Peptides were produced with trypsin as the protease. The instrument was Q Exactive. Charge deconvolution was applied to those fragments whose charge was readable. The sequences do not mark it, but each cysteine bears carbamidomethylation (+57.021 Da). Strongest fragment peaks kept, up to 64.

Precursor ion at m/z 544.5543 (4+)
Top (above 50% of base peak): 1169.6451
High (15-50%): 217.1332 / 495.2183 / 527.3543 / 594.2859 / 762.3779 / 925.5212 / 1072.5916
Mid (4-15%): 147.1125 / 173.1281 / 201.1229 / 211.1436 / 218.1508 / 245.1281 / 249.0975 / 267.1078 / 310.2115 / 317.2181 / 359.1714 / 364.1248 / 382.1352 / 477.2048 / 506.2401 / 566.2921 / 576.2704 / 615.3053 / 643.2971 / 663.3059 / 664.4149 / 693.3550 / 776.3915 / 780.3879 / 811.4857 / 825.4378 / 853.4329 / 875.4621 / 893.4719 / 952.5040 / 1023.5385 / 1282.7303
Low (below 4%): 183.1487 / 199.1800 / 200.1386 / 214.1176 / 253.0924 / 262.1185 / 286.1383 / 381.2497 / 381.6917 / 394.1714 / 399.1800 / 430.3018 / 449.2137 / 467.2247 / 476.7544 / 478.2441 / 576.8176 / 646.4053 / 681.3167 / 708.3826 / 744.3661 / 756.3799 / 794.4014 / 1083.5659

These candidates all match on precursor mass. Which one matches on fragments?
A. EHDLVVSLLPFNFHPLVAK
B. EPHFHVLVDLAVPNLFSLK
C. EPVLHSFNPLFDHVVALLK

(A)

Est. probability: 0.99
Ion assignments:
147.1125 → y1
183.1487 → int(LP-CO)
200.1386 → y2-H2O
201.1229 → y2-NH3
211.1436 → int(LP)
217.1332 → int(PF-CO)
218.1508 → y2
245.1281 → int(PF)
249.0975 → b2-H2O
253.0924 → int(HD)
262.1185 → int(FN)
267.1078 → b2
310.2115 → int(PLV)
317.2181 → y3
359.1714 → int(PFN)
364.1248 → b3-H2O
381.2497 → int(PLVA)
381.6917 → b7-H2O++
382.1352 → b3
399.1800 → int(NFH)
430.3018 → y4
467.2247 → a4
477.2048 → b4-H2O
495.2183 → b4
506.2401 → int(PFNF)
527.3543 → y5
566.2921 → a5
576.8176 → y10-NH3++
594.2859 → b5
643.2971 → int(PFNFH)
664.4149 → y6
693.3550 → b6
762.3779 → b7-H2O
780.3879 → b7
811.4857 → y7
875.4621 → b8-H2O
893.4719 → b8
925.5212 → y8
1072.5916 → y9
1169.6451 → y10
1282.7303 → y11